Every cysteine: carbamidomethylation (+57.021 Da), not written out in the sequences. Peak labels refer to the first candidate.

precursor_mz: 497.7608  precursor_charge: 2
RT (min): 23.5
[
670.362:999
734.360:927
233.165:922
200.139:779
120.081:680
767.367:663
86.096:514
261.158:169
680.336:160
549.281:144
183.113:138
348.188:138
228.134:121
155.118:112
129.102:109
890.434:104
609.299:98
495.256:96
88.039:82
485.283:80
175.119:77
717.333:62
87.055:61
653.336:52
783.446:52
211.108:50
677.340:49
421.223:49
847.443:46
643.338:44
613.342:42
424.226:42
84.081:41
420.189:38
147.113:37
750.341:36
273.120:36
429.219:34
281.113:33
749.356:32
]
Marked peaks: 175.119 is y1 +R; 421.223 is y3 +M[+15.9949]V; 549.281 is y4 +Q; 677.340 is y5 +Q; 734.360 is y6 +G; 847.443 is y7 +I; 424.226 is y7²⁺; 261.158 is b2 +FI; 485.283 is y4-CH4SO; 613.342 is y5-CH4SO; 670.362 is y6-CH4SO; 717.333 is y6-NH3; 783.446 is y7-CH4SO; 233.165 is a2; 86.096 is L/I immonium; 120.081 is F immonium
Sequences that fit: {"FIGQQM[+15.9949]VR": 0.99}
Mods: oxidation on M6 | Elemental formula: C43H71N13O12S | Calculated monoisotopic mass: 993.5066 Da | Intensity explained: 61% | Cleavages seen: 6 of 7 | Order taken from the database: M6-V7
Probable co-eluting peptide: NLSANFSNK (2+, m/z 497.75): 147.113 is y1; 228.134 is b2; 348.188 is y3; 495.256 is y4; 609.299 is y5; 680.336 is y6; 767.367 is y7

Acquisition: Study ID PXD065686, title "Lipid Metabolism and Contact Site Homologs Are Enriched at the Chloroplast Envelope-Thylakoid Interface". Organism(s): Lathyrus oleraceus. Sample details: material: chloroplast membrane fraction; extract: sucrose gradient membrane fraction, in-gel tryptic digest. Digested with trypsin. Measurements were performed with Orbitrap Eclipse as the instrument.